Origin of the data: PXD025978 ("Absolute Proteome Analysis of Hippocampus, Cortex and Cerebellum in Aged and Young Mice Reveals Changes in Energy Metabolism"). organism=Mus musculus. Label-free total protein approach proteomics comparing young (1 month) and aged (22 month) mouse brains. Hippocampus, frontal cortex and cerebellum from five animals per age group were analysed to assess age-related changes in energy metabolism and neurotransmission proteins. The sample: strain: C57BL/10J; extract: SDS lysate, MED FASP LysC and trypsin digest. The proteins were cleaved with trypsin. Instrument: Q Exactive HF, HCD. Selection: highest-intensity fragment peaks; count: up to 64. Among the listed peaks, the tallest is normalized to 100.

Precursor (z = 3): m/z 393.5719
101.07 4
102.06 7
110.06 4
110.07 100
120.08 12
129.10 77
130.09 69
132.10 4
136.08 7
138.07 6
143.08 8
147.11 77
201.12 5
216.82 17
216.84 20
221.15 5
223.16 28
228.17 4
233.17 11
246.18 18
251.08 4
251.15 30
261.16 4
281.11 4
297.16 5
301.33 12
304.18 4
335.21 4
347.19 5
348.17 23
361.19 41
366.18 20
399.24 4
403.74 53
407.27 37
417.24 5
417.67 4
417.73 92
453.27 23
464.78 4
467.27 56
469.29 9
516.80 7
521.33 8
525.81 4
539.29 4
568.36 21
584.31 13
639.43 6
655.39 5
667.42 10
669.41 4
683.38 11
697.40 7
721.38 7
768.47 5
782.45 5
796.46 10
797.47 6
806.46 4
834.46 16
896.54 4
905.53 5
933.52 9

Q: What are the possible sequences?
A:
- HLDARQIVVK, very high, 99%

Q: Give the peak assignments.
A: imm(Q) 101.07 | imm(H) 110.07 | y1-H2O 129.10 | y1-NH3 130.09 | y1 147.11 | a2 223.16 | y2-H2O 228.17 | y2 246.18 | b2 251.15 | b5²⁺ 297.16 | b3-H2O 348.17 | b6²⁺ 361.19 | b3 366.18 | y7²⁺ 407.27 | b7²⁺ 417.73 | y8²⁺ 464.78 | b8²⁺ 467.27 | ARQI internal 469.29 | b9²⁺ 516.80 | y9²⁺ 521.33 | b6 721.38 | a7 806.46 | b7 834.46 | a8 905.53 | b8 933.52

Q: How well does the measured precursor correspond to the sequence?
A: By calculation the m/z is 393.5717, which means an error of +0.6 ppm.

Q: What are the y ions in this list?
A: y1, y2, y7, y8 and y9.